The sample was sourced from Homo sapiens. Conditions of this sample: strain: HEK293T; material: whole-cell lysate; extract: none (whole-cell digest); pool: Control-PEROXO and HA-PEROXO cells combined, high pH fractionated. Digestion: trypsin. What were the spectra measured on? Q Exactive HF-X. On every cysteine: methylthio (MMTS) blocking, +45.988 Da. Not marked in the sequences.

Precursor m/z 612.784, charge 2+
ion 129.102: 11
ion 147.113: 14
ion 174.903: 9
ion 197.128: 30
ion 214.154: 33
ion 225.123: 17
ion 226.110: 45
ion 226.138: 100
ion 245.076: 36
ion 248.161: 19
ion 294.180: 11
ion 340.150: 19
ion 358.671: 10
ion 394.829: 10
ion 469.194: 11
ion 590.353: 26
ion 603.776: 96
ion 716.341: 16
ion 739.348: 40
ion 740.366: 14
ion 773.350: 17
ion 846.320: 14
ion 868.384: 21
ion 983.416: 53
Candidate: QLDECASAITK
Chance of being right: 0.99
PTMs: only the fixed ones; Share of listed intensity explained: 61%; Taxon: Homo sapiens; Precursor neutral mass: 1223.553 Da; Residues the ladder does not order: Q1-L2, A6-I9
Identified fragments: 129.102 y1-H2O; 147.113 y1; 214.154 a2; 225.123 b2-NH3; 245.076 internal DE; 248.161 y2; 340.150 b3-NH3; 469.194 b4-NH3; 590.353 y6; 603.776 p-H2O^2; 739.348 y7; 846.320 b8-H2O; 868.384 y8; 983.416 y9